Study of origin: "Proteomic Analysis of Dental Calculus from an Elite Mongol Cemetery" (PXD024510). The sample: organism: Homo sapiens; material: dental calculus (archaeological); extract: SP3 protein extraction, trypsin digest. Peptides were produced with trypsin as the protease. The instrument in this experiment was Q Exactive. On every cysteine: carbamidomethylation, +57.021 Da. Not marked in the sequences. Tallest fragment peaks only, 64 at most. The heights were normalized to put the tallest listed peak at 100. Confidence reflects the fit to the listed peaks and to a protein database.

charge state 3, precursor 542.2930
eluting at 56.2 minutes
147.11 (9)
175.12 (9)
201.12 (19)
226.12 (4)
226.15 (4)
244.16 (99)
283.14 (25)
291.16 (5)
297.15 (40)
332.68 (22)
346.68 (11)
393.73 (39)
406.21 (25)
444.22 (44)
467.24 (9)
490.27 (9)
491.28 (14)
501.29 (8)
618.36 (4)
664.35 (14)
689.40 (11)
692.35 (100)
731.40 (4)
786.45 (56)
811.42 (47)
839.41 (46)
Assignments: y1 = 147.11; y2 = 244.16; y5 = 618.36; y6 = 689.40; y7 = 786.45; y7^2+ = 393.73; y12^2+ = 731.40; b3 = 467.24; b5 = 692.35; b5^2+ = 346.68; b6 = 839.41; y2-H2O = 226.15; a2 = 283.14; a5 = 664.35; a6 = 811.42; int PQ = 226.12; int PAQ = 297.15; int QFPA = 444.22
Suggested sequence: YFRPQFPAQFVPK
Match probability: 0.99
Modifications: none
Molecular formula: C81H113N19O17
Precursor error: +0.6 ppm
Intensity explained: 84%
Observed mass: 1623.857 Da
Order not shown by the fragments: F2-R3, P4-Q5, Q9-V11